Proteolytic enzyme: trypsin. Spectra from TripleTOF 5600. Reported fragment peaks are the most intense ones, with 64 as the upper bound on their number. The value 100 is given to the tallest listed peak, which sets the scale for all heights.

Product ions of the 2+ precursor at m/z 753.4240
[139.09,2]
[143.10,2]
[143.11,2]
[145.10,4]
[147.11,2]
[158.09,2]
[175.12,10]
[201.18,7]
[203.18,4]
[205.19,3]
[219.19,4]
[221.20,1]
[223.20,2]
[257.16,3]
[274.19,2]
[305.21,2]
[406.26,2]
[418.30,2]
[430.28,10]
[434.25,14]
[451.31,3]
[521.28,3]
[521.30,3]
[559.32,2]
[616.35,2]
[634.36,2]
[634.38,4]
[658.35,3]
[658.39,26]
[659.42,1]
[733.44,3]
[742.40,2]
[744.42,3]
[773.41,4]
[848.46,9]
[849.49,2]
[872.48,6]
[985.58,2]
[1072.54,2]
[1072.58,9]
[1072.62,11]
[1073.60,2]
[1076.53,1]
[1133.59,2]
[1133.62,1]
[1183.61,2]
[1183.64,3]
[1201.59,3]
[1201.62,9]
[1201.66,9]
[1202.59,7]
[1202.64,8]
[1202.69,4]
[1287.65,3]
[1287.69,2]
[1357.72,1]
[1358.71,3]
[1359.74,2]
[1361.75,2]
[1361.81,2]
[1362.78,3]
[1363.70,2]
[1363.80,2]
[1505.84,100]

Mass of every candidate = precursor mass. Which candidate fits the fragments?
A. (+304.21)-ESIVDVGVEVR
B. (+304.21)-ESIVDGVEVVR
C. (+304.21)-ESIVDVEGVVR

It is C, (+304.21)-ESIVDVEGVVR. Matched fragment ions of the b and y series: 13 for A, 13 for B and 15 for C.

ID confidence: 99%
Identified fragments: 158.09 (y1-NH3), 175.12 (y1), 257.16 (y2-NH3), 274.19 (y2), 305.21 (cleaved tag), 406.26 (a1), 430.28 (y4), 434.25 (b1), 521.30 (b2), 559.32 (y5), 616.35 (b3-H2O), 634.38 (b3), 658.39 (y6), 733.44 (b4), 744.42 (p-H2O 2+), 773.41 (y7), 848.46 (b5), 872.48 (y8), 985.58 (y9), 1072.62 (y10), 1133.59 (b8)